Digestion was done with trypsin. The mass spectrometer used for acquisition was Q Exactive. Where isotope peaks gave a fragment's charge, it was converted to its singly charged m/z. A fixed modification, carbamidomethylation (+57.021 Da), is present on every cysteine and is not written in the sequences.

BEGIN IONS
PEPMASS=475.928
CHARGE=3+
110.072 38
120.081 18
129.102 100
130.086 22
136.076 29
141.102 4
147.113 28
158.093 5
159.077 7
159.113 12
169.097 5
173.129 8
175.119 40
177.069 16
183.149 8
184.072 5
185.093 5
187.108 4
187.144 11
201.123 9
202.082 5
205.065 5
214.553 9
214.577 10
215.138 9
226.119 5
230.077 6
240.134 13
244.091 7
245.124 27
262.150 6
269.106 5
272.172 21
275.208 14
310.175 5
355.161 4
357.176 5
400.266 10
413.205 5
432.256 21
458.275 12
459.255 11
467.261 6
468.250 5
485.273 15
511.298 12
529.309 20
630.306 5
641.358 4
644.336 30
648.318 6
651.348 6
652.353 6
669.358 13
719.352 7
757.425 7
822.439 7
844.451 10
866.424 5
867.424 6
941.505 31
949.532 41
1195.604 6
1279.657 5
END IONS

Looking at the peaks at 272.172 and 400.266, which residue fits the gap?
Taking the difference yields 128.094, in agreement with lysine (K), residue mass 128.095.

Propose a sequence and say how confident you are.
KQDLPSLDEKPR, almost certain, 99%

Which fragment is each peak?
120.081 (b2-H2O++), 158.093 (y1-NH3), 175.119 (y1), 240.134 (b2-NH3), 272.172 (y2), 355.161 (b3-NH3), 357.176 (QDL internal), 400.266 (y3), 413.205 (DLPS internal), 467.261 (b4-H2O), 468.250 (b4-NH3), 485.273 (b4), 511.298 (y4-H2O), 529.309 (y4), 641.358 (a6), 644.336 (y5), 651.348 (b6-H2O), 669.358 (b6), 757.425 (y6), 844.451 (y7), 941.505 (y8), 1279.657 (y11-H2O)

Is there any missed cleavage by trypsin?
The sequence shows 1: after K1.

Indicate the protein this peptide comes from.
Heat shock 70 kDa protein 4L (Hspa4l, P48722), residues 185 to 196.